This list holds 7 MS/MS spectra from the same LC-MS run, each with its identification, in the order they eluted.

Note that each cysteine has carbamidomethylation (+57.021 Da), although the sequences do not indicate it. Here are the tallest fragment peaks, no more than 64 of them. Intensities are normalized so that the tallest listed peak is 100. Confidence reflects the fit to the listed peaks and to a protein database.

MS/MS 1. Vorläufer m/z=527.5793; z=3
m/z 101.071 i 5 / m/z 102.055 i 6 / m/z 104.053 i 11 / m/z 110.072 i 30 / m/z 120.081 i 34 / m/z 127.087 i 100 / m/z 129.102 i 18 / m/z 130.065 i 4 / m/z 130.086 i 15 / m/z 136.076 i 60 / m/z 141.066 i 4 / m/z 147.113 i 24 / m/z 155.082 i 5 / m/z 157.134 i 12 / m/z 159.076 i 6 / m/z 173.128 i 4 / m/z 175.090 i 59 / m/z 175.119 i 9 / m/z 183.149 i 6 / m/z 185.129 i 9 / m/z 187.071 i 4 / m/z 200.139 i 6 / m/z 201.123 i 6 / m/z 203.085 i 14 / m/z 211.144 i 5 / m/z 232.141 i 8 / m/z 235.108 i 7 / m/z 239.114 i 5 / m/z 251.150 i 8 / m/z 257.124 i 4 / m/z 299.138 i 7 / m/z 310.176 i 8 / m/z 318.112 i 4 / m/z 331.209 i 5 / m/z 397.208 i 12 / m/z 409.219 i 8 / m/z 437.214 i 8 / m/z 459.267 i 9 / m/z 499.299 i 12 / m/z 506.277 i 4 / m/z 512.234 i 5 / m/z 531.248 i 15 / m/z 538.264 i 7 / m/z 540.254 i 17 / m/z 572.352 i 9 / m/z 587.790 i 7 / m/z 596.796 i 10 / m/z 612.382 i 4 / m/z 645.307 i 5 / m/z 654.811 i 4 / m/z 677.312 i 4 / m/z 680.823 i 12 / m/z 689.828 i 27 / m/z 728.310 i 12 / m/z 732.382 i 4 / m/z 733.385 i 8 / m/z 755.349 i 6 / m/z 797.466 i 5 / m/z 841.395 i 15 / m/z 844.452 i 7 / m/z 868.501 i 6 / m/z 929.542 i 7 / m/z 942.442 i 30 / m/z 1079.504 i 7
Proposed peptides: {"AMADLHTLSEDSYK": "near certain"}
Intensity explained: 59%
Bonds covered: 11 of 13
Protein's organism: Homo sapiens
Measured neutral mass: 1579.716 Da
Order taken from the database: A3-D4, S9-E10
Fragment ions: y1 (147.113), y2 (310.176), y3 (397.208), y4 (512.234), y6 (728.310), y7 (841.395), y8 (942.442), y9 (1079.504), y9^2+ (540.254), y10^2+ (596.796), y12^2+ (689.828), y13^2+ (755.349), b2 (203.085), y1-H2O (129.102), y1-NH3 (130.086), y9-H2O^2+ (531.248), y10-H2O^2+ (587.790), y11-H2O^2+ (645.307), y12-H2O^2+ (680.823), a2 (175.090), internal AD-CO (159.076), internal LS-CO (173.128), internal AD (187.071), internal LS (201.123), internal HT (239.114), internal LH (251.150), internal MAD (318.112), internal ADLH (437.214), imm(E) (102.055), imm(M) (104.053), imm(H) (110.072), imm(Y) (136.076)

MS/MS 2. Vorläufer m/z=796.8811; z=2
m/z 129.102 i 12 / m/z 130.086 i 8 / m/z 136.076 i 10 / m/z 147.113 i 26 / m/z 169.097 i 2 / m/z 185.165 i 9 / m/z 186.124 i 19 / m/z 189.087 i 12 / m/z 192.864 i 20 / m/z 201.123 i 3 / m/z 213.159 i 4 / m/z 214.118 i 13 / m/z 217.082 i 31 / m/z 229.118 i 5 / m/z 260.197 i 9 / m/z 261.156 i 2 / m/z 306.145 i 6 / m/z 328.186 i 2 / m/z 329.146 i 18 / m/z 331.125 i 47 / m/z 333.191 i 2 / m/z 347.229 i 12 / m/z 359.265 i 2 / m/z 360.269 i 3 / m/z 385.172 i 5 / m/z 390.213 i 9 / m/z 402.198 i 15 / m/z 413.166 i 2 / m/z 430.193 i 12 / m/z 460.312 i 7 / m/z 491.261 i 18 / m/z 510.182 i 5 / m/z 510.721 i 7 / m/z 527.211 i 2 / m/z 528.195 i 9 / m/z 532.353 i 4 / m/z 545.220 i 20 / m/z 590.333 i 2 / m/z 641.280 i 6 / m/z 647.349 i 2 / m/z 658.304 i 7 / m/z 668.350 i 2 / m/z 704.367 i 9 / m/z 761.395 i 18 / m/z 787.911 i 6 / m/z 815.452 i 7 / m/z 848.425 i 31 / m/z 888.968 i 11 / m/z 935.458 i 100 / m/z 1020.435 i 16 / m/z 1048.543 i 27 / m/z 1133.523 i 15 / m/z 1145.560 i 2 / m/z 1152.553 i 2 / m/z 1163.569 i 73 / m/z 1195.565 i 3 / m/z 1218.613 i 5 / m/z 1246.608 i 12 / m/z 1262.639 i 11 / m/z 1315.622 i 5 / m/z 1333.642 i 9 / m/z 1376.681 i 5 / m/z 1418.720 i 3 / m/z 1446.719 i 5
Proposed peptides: {"SENVDISSGGGVTGWK": "near certain"}
Intensity explained: 73%
Bonds covered: 14 of 15
Protein's organism: Homo sapiens
Measured neutral mass: 1591.748 Da
Order taken from the database: S1-E2
Fragment ions: y1 (147.113), y2 (333.191), y3 (390.213), y4 (491.261), y5 (590.333), y6 (647.349), y7 (704.367), y8 (761.395), y9 (848.425), y10 (935.458), y11 (1048.543), y12 (1163.569), y13 (1262.639), y14 (1376.681), b2 (217.082), b3 (331.125), b4 (430.193), b5 (545.220), b6 (658.304), y1-H2O (129.102), y1-NH3 (130.086), y12-H2O (1145.560), b4-NH3 (413.166), b5-H2O (527.211), b5-NH3 (528.195), b6-NH3 (641.280), a2 (189.087), a4 (402.198), internal NV-CO (186.124), internal IS (201.123), internal NV (214.118), internal DI (229.118), internal VDI (328.186), internal NVD (329.146)

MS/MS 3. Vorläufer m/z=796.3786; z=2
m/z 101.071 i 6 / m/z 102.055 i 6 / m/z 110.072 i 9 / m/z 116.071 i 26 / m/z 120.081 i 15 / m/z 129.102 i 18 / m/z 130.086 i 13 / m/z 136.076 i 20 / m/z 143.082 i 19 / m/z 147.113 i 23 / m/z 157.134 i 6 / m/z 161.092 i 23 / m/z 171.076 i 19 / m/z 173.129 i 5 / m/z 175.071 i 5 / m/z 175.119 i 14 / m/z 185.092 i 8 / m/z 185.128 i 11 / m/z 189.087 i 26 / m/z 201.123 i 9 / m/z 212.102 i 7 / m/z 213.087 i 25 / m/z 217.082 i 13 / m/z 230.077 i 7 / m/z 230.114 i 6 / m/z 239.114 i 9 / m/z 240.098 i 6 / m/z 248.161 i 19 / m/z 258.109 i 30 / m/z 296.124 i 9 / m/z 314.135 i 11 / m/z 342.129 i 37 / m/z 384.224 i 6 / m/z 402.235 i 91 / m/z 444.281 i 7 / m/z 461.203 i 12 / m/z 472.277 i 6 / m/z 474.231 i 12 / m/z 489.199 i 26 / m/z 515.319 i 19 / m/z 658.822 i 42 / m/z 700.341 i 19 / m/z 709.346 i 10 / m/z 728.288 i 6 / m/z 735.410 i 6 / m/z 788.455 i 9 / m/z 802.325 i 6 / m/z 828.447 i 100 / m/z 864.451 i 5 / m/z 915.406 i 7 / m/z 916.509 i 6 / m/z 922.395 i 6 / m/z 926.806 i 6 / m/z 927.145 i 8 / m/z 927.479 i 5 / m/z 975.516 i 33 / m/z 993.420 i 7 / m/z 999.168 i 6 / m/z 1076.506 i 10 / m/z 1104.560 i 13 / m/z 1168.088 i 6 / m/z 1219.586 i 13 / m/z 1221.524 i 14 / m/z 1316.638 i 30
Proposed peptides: {"SSTPDEFPTDIPGTK": "near certain"}
Intensity explained: 71%
Bonds covered: 10 of 14
Protein's organism: Homo sapiens
Measured neutral mass: 1590.743 Da
Order taken from the database: P8-D10, P12-G13
Fragment ions: y1 (147.113), y2 (248.161), y4 (402.235), y5 (515.319), y8 (828.447), y9 (975.516), y10 (1104.560), y11 (1219.586), y12 (1316.638), y12^2+ (658.822), y13^2+ (709.346), b2 (175.071), y1-H2O (129.102), y1-NH3 (130.086), y4-H2O (384.224), y13-H2O^2+ (700.341), b3-H2O (258.109), internal ST-CO (161.092), internal ST-H2O (171.076), internal PD-CO (185.092), internal ST (189.087), internal PD (213.087), internal TD (217.082), internal TPD-H2O (296.124), internal TPD (314.135), internal PDE (342.129), internal FPTD (461.203), internal PDEF (489.199), imm(E) (102.055), imm(F) (120.081)

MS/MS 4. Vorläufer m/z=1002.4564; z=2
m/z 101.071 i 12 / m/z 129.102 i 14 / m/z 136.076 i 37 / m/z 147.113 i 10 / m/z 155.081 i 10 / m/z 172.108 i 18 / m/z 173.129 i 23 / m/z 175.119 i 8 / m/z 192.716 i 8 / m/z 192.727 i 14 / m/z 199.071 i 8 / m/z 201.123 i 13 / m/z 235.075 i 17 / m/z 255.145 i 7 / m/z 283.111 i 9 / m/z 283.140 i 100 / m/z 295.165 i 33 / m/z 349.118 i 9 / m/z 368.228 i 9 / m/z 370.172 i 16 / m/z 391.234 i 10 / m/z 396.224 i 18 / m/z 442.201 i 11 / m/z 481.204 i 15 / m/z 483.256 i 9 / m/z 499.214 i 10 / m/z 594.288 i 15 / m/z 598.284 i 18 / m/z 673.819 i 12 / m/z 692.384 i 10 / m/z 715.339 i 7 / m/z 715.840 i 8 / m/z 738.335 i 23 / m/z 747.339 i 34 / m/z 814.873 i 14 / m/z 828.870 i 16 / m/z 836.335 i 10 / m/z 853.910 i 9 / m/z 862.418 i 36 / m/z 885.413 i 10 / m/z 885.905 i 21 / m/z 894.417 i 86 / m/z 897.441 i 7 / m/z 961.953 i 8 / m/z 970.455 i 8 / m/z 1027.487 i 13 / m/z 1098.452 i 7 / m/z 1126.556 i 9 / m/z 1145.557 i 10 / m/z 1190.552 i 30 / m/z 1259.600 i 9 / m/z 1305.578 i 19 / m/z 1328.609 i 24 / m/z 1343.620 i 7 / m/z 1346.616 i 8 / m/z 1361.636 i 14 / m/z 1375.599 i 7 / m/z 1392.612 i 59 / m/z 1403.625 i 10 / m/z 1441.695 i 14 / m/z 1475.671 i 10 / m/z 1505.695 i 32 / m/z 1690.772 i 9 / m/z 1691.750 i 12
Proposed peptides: {"ESPGQLSDYRVENSM(+15.99)YI": "near certain"}
Intensity explained: 72%
Bonds covered: 11 of 16
Protein's organism: Homo sapiens
Measured neutral mass: 2002.898 Da
Order taken from the database: E1-S2, G4-Q5, R10-E12, Y16-I17
Fragment ions: y2 (295.165), y3 (442.201), y8 (1027.487), y9 (1190.552), y10 (1305.578), y11 (1392.612), y12 (1505.695), y14 (1690.772), y15^2+ (894.417), b5 (499.214), b12 (1361.636), b13 (1475.671), b13^2+ (738.335), y9-CH4SO (1126.556), y11-CH4SO (1328.609), y12-CH4SO (1441.695), y15-CH4SO^2+ (862.418), y15-H2O^2+ (885.413), y15-NH3^2+ (885.905), b2-H2O (199.071), b5-H2O (481.204), b6-H2O (594.288), b12-H2O (1343.620), parent-CH4SO^2+ (970.455), internal PG (155.081), internal LS-CO (173.129), internal LS (201.123), internal SM(+15.99) (235.075), internal PGQ (283.140), internal NSM(+15.99) (349.118), internal SPGQ (370.172), internal PGQL (396.224), internal PGQLS (483.256), internal PGQLSD (598.284), imm(Q) (101.071), imm(Y) (136.076)

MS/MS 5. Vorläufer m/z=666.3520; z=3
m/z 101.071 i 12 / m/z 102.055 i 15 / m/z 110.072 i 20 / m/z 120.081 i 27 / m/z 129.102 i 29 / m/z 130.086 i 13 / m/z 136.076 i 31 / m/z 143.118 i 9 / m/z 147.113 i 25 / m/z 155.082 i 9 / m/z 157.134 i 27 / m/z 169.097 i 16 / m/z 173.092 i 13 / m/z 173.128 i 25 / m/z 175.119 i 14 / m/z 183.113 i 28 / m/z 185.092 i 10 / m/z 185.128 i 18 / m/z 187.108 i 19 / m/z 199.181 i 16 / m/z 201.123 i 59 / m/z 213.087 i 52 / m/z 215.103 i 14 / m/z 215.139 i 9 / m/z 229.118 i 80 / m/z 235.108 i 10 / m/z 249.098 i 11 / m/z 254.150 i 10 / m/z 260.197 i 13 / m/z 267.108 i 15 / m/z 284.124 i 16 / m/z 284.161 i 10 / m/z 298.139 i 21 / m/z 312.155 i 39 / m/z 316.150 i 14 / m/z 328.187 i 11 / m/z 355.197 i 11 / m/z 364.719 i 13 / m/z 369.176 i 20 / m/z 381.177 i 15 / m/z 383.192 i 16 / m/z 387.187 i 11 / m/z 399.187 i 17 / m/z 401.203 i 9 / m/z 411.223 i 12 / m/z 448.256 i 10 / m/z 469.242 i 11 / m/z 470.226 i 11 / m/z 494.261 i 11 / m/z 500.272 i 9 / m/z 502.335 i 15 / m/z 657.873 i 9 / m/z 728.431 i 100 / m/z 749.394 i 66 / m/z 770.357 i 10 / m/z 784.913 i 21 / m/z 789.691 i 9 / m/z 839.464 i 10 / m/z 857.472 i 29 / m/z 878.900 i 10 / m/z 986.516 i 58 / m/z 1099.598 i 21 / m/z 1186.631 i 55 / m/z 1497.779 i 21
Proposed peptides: {"IDVTAPDVSIEEPEGKLKG": "near certain"}
Intensity explained: 63%
Bonds covered: 10 of 18
Protein's organism: Homo sapiens
Measured neutral mass: 1996.034 Da
Order taken from the database: I1-D2, P6-V8, P13-E14, G15-G19
Fragment ions: y5 (502.335), y7 (728.431), y7^2+ (364.719), y8 (857.472), y9 (986.516), y10 (1099.598), y11 (1186.631), y14 (1497.779), y14^2+ (749.394), y15^2+ (784.913), b2 (229.118), b3 (328.187), b5 (500.272), y2-NH3 (187.108), y8-H2O (839.464), b4-H2O (411.223), a2 (201.123), internal TA-H2O (155.082), internal AP (169.097), internal TA (173.092), internal PD-CO (185.092), internal PD (213.087), internal DV (215.103), internal APD (284.124), internal DVT-H2O (298.139), internal PDV (312.155), internal DVT (316.150), internal APDV (383.192), internal DVTA (387.187), internal PDVS (399.187), imm(E) (102.055)

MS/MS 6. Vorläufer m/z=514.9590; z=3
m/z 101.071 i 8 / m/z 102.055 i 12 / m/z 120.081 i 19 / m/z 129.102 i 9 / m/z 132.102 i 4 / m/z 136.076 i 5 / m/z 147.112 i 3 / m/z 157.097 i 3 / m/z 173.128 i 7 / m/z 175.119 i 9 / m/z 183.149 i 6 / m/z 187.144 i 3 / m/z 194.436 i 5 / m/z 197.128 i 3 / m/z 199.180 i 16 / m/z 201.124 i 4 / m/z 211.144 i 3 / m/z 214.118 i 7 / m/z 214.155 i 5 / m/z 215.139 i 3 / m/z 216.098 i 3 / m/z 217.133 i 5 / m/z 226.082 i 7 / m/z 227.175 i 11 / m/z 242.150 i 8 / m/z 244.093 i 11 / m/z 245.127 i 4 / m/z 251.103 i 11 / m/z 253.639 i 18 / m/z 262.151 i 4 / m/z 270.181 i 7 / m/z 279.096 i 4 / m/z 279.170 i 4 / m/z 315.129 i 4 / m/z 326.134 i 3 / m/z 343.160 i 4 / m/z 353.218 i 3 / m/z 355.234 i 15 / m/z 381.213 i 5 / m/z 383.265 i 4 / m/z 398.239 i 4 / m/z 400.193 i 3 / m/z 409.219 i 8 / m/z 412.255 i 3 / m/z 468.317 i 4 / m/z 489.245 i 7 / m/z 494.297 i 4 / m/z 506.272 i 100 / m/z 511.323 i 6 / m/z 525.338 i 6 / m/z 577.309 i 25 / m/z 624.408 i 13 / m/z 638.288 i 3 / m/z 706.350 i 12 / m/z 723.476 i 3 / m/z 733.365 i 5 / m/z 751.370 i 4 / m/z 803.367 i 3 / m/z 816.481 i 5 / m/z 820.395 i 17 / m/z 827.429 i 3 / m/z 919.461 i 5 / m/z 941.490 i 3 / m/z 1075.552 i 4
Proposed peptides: {"ILQIGVVNEAPFSR": "near certain"}
Intensity explained: 77%
Bonds covered: 12 of 13
Protein's organism: Homo sapiens
Measured neutral mass: 1541.855 Da
Order taken from the database: none
Fragment ions: y1 (175.119), y2 (262.151), y3 (409.219), y4 (506.272), y4^2+ (253.639), y5 (577.309), y6 (706.350), y7 (820.395), y8 (919.461), y10 (1075.552), b2 (227.175), b3 (355.234), b4 (468.317), b5 (525.338), b6 (624.408), b7 (723.476), y2-NH3 (245.127), y4-NH3 (489.245), y7-NH3 (803.367), a2 (199.180), internal GV-CO (129.102), internal GV (157.097), internal VN (214.118), internal LQ-CO (214.155), internal NE-CO (216.098), internal NE-H2O (226.082), internal LQ (242.150), internal NE (244.093), internal IGV (270.181), internal NEA (315.129), internal VNE (343.160), internal QIGV (398.239), internal LQIG (412.255), imm(Q) (101.071), imm(E) (102.055), imm(F) (120.081)

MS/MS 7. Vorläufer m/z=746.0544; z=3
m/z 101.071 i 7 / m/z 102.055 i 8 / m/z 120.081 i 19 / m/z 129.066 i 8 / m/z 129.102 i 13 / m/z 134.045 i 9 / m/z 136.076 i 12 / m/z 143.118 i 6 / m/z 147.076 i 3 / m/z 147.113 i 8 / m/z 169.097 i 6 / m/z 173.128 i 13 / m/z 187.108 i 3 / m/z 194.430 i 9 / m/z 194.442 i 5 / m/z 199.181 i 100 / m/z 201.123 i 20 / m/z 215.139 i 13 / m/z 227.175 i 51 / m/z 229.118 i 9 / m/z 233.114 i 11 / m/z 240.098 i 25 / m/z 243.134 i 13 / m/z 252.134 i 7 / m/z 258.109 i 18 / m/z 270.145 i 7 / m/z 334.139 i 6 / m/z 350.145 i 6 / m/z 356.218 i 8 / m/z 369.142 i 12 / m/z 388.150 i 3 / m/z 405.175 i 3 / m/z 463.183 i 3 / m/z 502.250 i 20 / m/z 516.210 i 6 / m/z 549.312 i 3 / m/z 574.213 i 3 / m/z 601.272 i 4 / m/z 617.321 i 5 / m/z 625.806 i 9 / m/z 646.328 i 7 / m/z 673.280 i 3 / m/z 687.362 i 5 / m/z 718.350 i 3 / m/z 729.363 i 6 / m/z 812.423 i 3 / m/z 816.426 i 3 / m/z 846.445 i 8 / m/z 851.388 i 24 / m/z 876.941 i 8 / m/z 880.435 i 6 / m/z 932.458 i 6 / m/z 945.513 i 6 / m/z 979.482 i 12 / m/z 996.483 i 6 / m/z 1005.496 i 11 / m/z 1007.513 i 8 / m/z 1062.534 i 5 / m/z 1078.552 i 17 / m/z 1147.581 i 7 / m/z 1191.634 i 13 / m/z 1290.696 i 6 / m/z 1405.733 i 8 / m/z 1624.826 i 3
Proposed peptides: {"LLEQEFADVIVKPHDPATVD": "near certain"}
Intensity explained: 72%
Bonds covered: 13 of 19
Protein's organism: Homo sapiens
Measured neutral mass: 2235.141 Da
Order taken from the database: F6-A7, P13-D15, P16-T18
Fragment ions: y1 (134.045), y2 (233.114), y5 (502.250), y8 (851.388), y9 (979.482), y10 (1078.552), y11 (1191.634), y12 (1290.696), y13 (1405.733), y15^2+ (812.423), y16^2+ (876.941), y18^2+ (1005.496), b2 (227.175), b3 (356.218), y17-NH3^2+ (932.458), y18-H2O^2+ (996.483), a2 (199.181), internal PA (169.097), internal TV-CO (173.128), internal TV (201.123), internal LE-CO (215.139), internal EQ-H2O (240.098), internal LE (243.134), internal PAT-H2O (252.134), internal EQ (258.109), internal PAT (270.145), internal FAD (334.139), internal PHD (350.145), internal QEF (405.175), internal EFAD (463.183), imm(Q) (101.071), imm(E) (102.055), imm(F) (120.081)

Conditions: Organism(s): Homo sapiens. The sample: material: saliva; clinical group: healthy; fraction: 2. These are HCD spectra.